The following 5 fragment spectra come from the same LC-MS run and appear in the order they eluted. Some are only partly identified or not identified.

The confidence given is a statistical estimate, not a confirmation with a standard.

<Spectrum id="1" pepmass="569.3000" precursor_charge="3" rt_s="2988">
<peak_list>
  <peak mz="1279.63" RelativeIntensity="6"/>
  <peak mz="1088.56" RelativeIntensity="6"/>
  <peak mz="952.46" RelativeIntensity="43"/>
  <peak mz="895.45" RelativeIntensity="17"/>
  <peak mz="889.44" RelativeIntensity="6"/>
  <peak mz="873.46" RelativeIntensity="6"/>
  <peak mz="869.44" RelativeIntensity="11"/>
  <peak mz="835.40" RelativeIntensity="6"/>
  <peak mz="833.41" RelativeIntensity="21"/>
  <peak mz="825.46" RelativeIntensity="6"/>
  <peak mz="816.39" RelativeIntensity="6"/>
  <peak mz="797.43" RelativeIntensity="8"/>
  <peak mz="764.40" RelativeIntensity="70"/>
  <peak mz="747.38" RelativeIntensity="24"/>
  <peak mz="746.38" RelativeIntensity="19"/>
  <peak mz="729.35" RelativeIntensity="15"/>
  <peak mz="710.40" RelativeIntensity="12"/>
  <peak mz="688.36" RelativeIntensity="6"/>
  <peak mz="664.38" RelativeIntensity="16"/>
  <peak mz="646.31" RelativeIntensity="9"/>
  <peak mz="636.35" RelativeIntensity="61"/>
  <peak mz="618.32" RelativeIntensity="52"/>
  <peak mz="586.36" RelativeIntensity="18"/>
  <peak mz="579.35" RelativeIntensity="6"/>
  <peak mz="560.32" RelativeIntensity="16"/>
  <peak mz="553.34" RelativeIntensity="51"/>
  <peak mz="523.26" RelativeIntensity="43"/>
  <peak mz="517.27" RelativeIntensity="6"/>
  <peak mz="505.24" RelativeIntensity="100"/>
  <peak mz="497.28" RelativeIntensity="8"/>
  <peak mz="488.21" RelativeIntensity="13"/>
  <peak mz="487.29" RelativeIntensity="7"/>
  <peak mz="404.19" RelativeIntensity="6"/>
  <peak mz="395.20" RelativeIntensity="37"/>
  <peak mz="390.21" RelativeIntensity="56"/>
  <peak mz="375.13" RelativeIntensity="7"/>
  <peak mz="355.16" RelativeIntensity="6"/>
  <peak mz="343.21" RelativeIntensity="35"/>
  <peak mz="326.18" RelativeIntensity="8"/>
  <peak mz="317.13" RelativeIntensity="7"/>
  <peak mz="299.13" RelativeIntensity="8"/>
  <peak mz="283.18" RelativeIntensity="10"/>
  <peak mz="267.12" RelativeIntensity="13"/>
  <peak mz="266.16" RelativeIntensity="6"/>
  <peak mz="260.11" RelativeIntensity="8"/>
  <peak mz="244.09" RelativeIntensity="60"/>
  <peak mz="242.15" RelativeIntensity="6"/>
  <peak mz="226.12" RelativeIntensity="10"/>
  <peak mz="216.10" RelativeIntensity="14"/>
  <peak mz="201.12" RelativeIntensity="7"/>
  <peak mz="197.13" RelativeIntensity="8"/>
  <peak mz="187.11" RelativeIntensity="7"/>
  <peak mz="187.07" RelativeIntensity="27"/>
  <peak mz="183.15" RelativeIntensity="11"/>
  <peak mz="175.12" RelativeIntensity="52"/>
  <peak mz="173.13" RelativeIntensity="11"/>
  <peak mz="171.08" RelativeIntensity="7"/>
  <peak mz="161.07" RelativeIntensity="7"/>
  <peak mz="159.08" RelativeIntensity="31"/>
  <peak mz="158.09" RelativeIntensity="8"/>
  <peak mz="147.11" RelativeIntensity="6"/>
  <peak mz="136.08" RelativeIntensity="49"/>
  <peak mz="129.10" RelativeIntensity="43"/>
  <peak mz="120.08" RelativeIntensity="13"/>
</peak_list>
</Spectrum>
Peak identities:
175.12	y1
390.21	y4
505.24	y5
618.32	y6
746.38	y7
833.41	y8
266.16	b2
710.40	b6
873.46	b7
1088.56	b9
158.09	y1-NH3
488.21	y5-NH3
729.35	y7-NH3
816.39	y8-NH3
216.10	int(GAS)
244.09	int(N[Deamidated]GA)
136.08	Y immonium
Hits:
- HKLTVMYSQIN[Deamidated]GASR	0.90
Calculated mass: 1704.8617 Da

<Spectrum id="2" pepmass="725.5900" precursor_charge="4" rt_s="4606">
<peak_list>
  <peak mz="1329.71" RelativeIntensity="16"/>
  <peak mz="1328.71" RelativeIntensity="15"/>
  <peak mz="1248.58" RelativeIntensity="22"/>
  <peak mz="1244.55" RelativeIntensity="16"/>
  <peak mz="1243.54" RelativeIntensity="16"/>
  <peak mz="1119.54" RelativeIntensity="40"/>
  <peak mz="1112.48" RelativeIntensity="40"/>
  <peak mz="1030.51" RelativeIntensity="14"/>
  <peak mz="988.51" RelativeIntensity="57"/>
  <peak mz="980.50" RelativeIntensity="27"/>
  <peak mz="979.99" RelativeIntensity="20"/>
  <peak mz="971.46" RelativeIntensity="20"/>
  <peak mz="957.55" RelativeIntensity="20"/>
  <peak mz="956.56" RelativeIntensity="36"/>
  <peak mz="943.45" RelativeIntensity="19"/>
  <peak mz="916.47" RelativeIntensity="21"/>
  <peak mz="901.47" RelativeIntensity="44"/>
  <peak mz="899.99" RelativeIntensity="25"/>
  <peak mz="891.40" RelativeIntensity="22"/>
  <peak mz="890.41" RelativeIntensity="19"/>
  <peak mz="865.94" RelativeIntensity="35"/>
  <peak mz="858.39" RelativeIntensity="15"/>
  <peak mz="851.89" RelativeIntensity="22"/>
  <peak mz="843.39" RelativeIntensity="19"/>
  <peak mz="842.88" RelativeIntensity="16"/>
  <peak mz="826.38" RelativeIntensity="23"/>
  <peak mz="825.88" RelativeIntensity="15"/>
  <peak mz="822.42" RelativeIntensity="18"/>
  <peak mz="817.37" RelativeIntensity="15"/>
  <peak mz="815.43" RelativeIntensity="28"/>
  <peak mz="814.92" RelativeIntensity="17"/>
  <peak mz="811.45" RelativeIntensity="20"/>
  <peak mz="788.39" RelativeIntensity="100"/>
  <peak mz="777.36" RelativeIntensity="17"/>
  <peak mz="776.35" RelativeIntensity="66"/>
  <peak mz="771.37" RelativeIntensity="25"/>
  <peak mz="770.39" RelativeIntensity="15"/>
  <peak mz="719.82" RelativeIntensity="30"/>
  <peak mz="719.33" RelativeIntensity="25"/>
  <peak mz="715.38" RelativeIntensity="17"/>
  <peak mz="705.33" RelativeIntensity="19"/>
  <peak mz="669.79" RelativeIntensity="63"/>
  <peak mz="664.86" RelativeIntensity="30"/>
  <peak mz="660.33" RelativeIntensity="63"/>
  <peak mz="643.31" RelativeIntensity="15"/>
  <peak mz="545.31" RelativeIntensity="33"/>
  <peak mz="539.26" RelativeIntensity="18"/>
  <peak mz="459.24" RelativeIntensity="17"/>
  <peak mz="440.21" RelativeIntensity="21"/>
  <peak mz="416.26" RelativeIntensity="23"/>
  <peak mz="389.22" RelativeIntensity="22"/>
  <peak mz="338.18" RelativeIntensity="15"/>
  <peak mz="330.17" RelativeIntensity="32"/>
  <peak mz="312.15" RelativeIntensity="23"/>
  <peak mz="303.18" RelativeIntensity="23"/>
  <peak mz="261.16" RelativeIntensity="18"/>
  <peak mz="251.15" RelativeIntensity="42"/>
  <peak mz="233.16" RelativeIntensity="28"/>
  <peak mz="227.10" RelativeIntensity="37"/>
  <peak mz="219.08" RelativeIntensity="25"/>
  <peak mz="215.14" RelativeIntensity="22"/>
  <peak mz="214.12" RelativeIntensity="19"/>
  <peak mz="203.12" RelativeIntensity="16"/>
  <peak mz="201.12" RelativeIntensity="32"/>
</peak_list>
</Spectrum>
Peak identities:
303.18	y2
416.26	y3
545.31	y4
660.33	y5
788.39	y6
901.47	y7
988.51	y8
1119.54	y9
1248.58	y10
251.15	b2
338.18	b3
1112.48	b10
669.79	b12^2
719.33	b13^2
776.35	b14^2
825.88	b15^2
890.41	b16^2
643.31	y5-NH3
770.39	y6-H2O
771.37	y6-NH3
971.46	y8-NH3
817.37	b15-NH3^2
201.12	int(SL)
214.12	int(VN)
219.08	int(MS)
227.10	int(PE)
440.21	int(PEVN)
719.82	b13^2 13C
826.38	b15^2 13C
Hits:
- LHSSKGEEEDPEVNVEMSLQDEIQR at M+1	0.90
Calculated mass: 2897.3349 Da

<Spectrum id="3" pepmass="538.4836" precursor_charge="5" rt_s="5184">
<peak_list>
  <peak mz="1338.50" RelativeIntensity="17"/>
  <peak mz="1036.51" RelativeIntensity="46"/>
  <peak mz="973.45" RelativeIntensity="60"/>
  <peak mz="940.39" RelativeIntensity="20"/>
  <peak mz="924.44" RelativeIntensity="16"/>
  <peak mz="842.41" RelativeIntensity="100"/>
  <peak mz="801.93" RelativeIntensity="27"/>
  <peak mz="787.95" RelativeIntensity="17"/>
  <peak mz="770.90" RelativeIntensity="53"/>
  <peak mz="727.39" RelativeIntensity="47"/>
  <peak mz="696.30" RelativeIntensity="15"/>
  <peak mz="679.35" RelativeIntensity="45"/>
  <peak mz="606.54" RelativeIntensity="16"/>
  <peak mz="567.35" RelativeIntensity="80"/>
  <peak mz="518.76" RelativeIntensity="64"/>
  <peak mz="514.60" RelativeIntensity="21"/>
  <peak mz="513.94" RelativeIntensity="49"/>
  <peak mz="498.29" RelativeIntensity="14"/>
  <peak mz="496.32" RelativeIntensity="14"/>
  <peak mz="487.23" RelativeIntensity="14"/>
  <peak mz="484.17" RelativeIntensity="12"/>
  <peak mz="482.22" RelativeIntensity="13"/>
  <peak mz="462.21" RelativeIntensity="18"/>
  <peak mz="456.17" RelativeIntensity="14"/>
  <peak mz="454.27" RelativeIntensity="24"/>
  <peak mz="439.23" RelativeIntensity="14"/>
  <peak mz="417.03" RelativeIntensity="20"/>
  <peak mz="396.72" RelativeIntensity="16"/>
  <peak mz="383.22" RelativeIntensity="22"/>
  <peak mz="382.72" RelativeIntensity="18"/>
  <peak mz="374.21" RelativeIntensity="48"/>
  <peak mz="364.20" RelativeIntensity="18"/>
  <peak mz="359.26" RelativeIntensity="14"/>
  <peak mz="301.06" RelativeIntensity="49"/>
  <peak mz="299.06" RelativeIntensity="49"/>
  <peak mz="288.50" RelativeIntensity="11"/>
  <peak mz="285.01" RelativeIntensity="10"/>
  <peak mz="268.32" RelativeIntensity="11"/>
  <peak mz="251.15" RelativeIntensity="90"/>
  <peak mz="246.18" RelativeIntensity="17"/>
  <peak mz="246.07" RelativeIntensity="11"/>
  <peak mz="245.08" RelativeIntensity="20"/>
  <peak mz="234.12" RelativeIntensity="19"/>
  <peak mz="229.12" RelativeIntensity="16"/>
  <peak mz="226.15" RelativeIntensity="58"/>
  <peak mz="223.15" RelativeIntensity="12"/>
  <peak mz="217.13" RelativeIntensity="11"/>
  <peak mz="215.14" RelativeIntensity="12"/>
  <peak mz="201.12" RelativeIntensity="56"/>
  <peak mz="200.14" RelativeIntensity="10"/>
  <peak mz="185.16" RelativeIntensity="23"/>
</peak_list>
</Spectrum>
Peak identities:
246.18	y2
359.26	y3
496.32	y4
567.35	y5
727.39	y6
364.20	y6^2
842.41	y7
973.45	y8
487.23	y8^2
513.94	y13^3
251.15	b2
679.35	b6
396.72	b7^2
1036.51	b9
518.76	b9^2
801.93	b14^2
223.15	a2
201.12	int(DI-CO)
226.15	int(PK)
229.12	int(DI)
245.08	int(ED)
454.27	int(DIPK)
Hits:
- LHKGENIEDIPKEVLMDC[Carbamidomethyl]AHLVK	0.99
Calculated mass: 2687.3775 Da

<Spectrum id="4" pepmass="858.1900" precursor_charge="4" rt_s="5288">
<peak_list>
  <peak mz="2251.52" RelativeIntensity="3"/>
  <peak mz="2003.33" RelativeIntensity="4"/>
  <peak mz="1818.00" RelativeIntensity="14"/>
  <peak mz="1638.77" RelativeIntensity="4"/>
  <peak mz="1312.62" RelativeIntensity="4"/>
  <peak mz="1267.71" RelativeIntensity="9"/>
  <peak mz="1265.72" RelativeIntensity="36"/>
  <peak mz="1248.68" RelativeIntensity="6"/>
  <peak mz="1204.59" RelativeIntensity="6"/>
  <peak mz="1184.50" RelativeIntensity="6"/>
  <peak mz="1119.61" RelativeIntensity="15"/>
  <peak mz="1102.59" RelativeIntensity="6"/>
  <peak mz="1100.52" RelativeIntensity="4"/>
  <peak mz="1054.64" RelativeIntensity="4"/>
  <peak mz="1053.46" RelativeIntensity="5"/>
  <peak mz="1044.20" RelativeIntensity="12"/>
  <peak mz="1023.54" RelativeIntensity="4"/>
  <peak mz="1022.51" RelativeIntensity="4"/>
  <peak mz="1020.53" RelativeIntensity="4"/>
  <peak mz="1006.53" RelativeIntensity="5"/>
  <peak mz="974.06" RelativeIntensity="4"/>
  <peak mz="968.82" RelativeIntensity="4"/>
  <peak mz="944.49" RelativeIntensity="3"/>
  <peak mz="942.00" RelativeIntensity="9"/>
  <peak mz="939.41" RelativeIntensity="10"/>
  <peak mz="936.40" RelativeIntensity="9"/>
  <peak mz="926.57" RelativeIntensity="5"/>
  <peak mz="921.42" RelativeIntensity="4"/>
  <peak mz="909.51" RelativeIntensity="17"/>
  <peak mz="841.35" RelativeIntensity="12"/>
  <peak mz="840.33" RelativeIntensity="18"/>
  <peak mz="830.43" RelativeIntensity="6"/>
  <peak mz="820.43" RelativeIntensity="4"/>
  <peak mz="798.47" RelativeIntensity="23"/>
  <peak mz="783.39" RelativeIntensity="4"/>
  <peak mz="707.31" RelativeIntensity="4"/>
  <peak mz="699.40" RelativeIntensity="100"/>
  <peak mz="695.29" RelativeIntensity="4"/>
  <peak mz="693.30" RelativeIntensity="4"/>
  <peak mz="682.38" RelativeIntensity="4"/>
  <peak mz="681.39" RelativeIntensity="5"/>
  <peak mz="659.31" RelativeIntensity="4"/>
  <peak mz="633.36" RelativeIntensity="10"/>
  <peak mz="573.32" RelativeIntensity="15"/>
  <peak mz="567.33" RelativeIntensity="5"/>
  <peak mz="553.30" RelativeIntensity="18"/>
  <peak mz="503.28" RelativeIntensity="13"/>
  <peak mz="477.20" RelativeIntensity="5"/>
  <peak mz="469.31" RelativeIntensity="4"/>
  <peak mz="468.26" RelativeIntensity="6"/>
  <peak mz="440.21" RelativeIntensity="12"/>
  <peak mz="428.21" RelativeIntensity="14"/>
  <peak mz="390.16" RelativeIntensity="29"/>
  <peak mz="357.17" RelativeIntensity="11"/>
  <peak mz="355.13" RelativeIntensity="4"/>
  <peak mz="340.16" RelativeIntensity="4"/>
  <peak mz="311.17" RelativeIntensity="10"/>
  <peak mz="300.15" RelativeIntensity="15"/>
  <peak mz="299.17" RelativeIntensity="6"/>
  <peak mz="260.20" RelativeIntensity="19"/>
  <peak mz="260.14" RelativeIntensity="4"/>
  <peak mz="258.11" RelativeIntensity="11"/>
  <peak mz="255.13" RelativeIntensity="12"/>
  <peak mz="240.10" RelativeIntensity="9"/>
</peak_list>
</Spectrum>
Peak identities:
260.20	y2
503.28	y4
699.40	y6
798.47	y7
926.57	y8
1265.72	y11
633.36	y11^2
1818.00	y16
909.51	y16^2
300.15	b3
681.39	y6-H2O
682.38	y6-NH3
1248.68	y11-NH3
240.10	int(QE-H2O)
258.11	int(QE)
260.14	int(MK)
311.17	int(PVN)
340.16	int(PNQ)
357.17	int(VQE)
390.16	int(PEY)
440.21	int(PVNE)
468.26	int(PNQK)
477.20	int(PEYS)
553.30	int(PVVQE)
567.33	int(PNQKV)
Hits:
- DALPEYSTFDVNMKPVVQEPNQKVPVNELK at M+1	0.75
- DALPEYSTFDVN[Deamidated]MKPVVQEPNQKVPVNELK	0.10
A deamidated peptide is hard to tell from a heavier isotope of the unmodified one.

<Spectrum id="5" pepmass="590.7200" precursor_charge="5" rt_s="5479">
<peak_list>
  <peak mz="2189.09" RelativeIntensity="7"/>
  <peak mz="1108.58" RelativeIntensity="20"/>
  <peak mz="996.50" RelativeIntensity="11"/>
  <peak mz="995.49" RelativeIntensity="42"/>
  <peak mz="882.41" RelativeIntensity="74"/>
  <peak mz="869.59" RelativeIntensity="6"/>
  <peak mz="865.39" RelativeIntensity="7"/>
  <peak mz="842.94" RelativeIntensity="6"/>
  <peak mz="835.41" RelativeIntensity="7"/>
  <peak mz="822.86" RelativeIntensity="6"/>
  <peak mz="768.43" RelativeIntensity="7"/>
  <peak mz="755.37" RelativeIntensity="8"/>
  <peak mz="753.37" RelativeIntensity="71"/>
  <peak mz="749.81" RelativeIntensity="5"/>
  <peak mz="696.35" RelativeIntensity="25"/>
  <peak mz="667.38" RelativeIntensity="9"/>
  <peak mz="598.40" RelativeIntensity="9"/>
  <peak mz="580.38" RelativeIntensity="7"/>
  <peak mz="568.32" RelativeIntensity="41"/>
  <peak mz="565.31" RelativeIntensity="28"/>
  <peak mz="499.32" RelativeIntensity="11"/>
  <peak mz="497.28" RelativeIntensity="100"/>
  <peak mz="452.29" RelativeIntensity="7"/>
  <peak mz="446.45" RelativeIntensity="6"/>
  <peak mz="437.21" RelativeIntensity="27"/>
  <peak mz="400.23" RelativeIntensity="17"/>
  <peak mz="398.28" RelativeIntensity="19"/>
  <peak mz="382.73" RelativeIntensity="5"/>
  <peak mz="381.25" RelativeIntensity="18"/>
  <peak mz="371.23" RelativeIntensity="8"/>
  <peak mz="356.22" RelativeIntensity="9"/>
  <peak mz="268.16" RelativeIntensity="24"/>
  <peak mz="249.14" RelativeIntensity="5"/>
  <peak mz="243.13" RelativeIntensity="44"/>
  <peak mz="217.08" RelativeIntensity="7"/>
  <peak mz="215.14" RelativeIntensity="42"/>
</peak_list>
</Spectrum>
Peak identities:
437.21	y3
565.31	y4
696.35	y5
753.37	y6
882.41	y7
995.49	y8
1108.58	y9
398.28	b4
499.32	b5
598.40	b6
865.39	y7-NH3
268.16	b3-NH3
381.25	b4-NH3
580.38	b6-H2O
215.14	int(IT)
243.13	int(EL)
356.22	int(LEI)
371.23	int(GVIT)
Hits:
- KGVITVKDGKTLNDELEIIEGMKFDR at M+1	0.65
- KGVITVKDGKTLN[Deamidated]DELEIIEGMKFDR	0.25
A deamidated peptide is hard to tell from a heavier isotope of the unmodified one.

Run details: Species: Homo sapiens. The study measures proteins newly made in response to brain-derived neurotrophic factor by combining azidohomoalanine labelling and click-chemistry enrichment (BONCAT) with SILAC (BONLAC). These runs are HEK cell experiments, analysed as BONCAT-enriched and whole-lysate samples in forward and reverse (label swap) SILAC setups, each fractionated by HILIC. The sample: material: cultured cells; fraction: HILIC fraction 14. Digestion was done with trypsin. The data were collected using HCD fragmentation.